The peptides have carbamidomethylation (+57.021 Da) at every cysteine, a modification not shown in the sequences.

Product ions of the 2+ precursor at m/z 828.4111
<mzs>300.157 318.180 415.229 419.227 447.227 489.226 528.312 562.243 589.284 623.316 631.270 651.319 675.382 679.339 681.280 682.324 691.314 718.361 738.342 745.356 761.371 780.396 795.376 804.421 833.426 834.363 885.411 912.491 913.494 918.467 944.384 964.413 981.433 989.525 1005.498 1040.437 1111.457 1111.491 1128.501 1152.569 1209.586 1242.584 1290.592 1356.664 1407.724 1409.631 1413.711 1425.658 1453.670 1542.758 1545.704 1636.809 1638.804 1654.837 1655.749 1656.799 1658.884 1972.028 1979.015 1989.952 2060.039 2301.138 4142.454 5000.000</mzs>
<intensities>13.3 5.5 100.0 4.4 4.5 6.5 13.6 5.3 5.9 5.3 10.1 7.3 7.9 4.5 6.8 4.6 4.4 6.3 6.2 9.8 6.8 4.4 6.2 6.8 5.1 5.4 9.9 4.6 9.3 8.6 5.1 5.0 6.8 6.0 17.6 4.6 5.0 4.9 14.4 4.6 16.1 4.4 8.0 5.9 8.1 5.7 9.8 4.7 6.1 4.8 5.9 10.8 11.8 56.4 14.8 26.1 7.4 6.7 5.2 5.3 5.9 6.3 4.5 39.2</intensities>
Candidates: {"IADFGFSNEFIPGNK": "firm"}
Formula: C77H110N18O23
Monoisotopic mass: 1654.7991 Da
Error: +5.1 ppm
Matched intensity: 41%
Bond coverage: 10 of 14
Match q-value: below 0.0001
Precursor neutral mass: 1654.808 Da
Interpreted peaks: 300.16 [b3]; 318.18 [y3]; 415.23 [y4]; 419.23 [a4]; 447.23 [b4]; 528.31 [y5]; 623.32 [a6]; 651.32 [b6]; 675.38 [y6]; 738.34 [b7]; 804.42 [y7]; 834.36 [b8-H2O]; 918.47 [y8]; 964.41 [b9-NH3]; 981.43 [b9]; 1005.50 [y9]; 1111.46 [b10-NH3]; 1128.50 [b10]; 1152.57 [y10]; 1209.59 [y11]; 1356.66 [y12]; 1453.67 [y13-H2O]

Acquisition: organism=Adineta vaga. The sample: material: whole animal soluble protein extract. Digestion: trypsin. The spectra were recorded on timsTOF Pro.